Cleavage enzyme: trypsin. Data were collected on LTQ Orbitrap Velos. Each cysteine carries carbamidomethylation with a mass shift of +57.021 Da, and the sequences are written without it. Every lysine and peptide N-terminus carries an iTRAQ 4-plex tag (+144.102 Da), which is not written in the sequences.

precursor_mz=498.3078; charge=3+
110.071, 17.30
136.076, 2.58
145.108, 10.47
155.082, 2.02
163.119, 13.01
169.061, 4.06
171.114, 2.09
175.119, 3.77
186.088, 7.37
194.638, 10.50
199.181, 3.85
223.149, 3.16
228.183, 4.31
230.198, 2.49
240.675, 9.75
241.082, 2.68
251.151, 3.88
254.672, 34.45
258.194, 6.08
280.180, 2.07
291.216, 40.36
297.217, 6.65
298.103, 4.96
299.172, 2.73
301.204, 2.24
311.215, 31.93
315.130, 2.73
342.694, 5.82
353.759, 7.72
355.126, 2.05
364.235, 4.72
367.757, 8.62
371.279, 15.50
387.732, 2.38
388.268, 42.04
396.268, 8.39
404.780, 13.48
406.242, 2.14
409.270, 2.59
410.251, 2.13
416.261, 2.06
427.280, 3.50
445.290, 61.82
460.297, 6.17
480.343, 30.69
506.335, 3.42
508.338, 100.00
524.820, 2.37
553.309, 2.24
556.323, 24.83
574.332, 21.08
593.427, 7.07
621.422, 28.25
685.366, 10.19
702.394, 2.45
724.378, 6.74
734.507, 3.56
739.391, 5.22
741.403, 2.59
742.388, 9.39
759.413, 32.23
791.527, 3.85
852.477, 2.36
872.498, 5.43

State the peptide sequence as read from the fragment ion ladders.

For the precursor at m/z 498.3078 in charge state 3+, the neutral mass is 1491.902 Da.

We read the y series from the C-terminus, starting from water plus a proton (19.018):
y1 291.216: +272.198 = K(+144.10)
y2 388.268: +97.052 = P
y3 445.290: +57.022 = G
y4 574.332: +129.042 = E
y5 702.394: +128.062 = Q
y6 759.413: +57.019 = G
y7 872.498: +113.085 = L/I
From: last y ion; to: whole peptide (MH+); difference: 620.41 = a gap, not read here

b series (read from the N-terminus; start 1.007, a proton):
b1 258.194: +257.187 = L/I with the terminal +144.10
b2 371.279: +113.085 = L/I
b3 508.338: +137.059 = H
b4 621.422: +113.084 = L/I
b5 734.507: +113.085 = L/I
b6 791.527: +57.020 = G

The peptide that matches is ILHLLGQEGPK, with a calculated mass of 1491.902 Da. These steps cannot tell L from I.

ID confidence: high
Fragment annotation: 508.34: b3; 445.29: y3; 388.27: y2; 291.22: y1; 254.67: b3++; 759.41: y6; 311.22: b4++; 480.34: a3; 621.42: b4; 556.32: y4-H2O; 574.33: y4; 110.07: H immonium; 371.28: b2; 194.64: y2++; 145.11: whole tag; 685.37: y5-NH3; 742.39: y6-NH3; 367.76: b5++; 396.27: b6++; 186.09: internal-GQ; 593.43: a4; 460.30: b7++; 258.19: b1; 342.69: y5-H2O++; 872.50: y7; 364.24: internal-LHL; 251.15: internal-LH; 791.53: b6; 734.51: b5; 427.28: y3-H2O; 223.15: y3++; 315.13: internal-GQE; 299.17: internal-LGQ; 741.40: y6-H2O; 230.20: a1; 702.39: y5; 524.82: b8++; 171.11: internal-LG; 155.08: internal-GP